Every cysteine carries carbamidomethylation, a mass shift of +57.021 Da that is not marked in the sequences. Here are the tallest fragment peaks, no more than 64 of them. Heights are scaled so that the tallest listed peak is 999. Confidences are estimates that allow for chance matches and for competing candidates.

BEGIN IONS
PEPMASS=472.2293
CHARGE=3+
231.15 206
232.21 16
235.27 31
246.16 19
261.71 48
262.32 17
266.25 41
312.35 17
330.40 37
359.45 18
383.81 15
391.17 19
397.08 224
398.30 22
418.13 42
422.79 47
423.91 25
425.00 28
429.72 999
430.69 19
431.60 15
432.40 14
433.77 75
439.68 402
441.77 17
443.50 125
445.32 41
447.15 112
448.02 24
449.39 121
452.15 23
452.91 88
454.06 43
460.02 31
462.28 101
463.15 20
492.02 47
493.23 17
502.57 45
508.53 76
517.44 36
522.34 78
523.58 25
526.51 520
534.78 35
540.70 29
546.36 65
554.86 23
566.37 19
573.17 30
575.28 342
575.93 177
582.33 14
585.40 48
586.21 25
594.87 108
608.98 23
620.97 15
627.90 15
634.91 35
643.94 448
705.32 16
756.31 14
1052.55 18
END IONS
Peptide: KHPS[Phospho]PEHPLHR
Confidence: almost certain
Calculated mass: 1413.6667 Da; Precursor error: -0.4 ppm; Matched intensity: 63%
Marked peaks: y(4)++ at 261.71; b(2)+ at 266.25; y(10)-H3PO4+++ at 397.08; y(10)+++ at 429.72; p-H3PO4+++ at 439.68; y(7)++ at 443.50; b(7)++ or b(8)-H3PO4++ at 447.15; y(4)+ at 522.34; y(9)-H3PO4++ or y(8)++ at 526.51; y(9)++ at 575.28; y(10)-H3PO4++ at 594.87; y(10)++ at 643.94; b(6)+ at 756.31

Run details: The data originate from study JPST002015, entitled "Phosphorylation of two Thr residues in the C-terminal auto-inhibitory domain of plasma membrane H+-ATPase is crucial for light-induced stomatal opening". The specimen is from Arabidopsis thaliana. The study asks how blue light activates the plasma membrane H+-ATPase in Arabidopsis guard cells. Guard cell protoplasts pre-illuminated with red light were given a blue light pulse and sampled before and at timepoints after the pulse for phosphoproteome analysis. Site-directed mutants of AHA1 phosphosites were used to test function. Sample details: material: guard cell protoplasts; extract: phosphopeptides (HAMMOC enrichment). Proteins were subjected to digestion with trypsin. For these measurements the instrument was LTQ Orbitrap. Fragment tolerance: 0.5 m/z.